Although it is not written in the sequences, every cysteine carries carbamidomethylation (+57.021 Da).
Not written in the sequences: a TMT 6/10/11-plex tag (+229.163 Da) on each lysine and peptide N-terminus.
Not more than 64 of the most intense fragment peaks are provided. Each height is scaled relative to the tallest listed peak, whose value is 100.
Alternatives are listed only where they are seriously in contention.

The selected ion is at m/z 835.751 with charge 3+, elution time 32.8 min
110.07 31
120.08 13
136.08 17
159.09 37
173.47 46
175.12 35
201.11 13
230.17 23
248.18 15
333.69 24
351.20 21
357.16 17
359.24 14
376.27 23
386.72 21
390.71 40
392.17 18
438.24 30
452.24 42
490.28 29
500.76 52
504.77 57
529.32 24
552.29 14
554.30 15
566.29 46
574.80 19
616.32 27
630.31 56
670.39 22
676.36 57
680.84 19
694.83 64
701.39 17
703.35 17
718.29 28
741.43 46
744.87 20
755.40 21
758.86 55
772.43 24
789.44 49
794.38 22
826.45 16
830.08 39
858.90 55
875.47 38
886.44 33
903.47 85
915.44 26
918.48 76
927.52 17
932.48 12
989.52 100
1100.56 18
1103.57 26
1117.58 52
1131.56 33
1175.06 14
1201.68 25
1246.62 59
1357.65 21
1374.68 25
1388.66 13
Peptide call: RWEAMPMQEQAELWMALR (confidence 0.99)
Elemental formula: C108[13C]4H174N29[15N]O29S3
Share of listed intensity explained: 68%
Backbone bonds with an ion: 14 of 17
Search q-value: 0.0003
Protein's organism: Chaetomium thermophilum
Measured neutral mass: 2504.231 Da
Residues whose order the peaks leave open: R1-E3, A16-L17
Assigned peaks: 989.52 y8; 903.47 b5; 918.48 y7; 694.83 b9 2+; 1246.62 y10; 676.36 y5; 630.31 b8 2+; 858.90 b12 2+; 758.86 b10 2+; 1117.58 y9; 500.76 b6 2+; 789.44 y6; 566.29 b7 2+; 452.24 b5 2+; 830.08 parent-NH3 3+; 875.47 a5; 159.09 immonium W; 175.12 y1; 1131.56 b7; 886.44 b5-NH3; 490.28 y4; 915.44 b13 2+; 1103.57 a7; 1374.68 y11; 772.43 b4; 230.17 cleaved tag; 794.38 b11 2+; 755.40 b4-NH3; 351.20 b3 2+; 386.72 b4 2+; 1357.65 y11-NH3; 1100.56 y9-NH3; 357.16 PMQ internal; 701.39 b3; 359.24 y3; 1388.66 b9

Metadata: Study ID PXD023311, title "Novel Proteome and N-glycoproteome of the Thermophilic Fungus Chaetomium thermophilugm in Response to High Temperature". The sample is from Thermochaetoides thermophila. The sample: strain: CGMCC 3.17990; material: mycelium; medium: CCM medium; time: 3 days growth; temperature: 30, 50 and 55 °C mixed in one TMT set; fraction: 13. Digestion of the proteins employed trypsin. Instrument: Q Exactive Plus (fragmentation by HCD).